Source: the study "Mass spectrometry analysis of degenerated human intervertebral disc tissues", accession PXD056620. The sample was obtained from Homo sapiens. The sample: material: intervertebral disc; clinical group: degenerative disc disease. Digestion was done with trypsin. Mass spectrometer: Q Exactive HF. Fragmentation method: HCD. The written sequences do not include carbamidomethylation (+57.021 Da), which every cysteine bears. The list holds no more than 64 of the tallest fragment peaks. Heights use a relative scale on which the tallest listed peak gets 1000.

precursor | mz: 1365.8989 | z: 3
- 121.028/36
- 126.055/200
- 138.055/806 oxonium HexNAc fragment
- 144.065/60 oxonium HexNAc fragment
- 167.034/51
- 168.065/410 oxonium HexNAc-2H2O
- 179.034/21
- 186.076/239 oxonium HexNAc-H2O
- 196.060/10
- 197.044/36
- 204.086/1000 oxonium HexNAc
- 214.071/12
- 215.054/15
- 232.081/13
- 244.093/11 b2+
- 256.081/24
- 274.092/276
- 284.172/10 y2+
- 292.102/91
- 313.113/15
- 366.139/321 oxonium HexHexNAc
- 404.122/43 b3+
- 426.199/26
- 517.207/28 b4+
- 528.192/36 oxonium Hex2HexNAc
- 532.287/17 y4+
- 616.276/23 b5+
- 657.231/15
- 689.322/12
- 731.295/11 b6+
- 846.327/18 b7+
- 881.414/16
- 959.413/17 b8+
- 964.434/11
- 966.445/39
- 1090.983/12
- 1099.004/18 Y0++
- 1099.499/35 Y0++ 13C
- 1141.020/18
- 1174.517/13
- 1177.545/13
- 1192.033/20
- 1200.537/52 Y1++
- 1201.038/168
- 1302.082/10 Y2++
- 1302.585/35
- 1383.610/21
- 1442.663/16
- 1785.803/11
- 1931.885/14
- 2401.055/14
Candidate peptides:
1) DQCIVDDITYNVNDTFHK with an N-glycan of about 1899 Da, composition not settled: 0.90
Precursor neutral mass: 4094.675 Da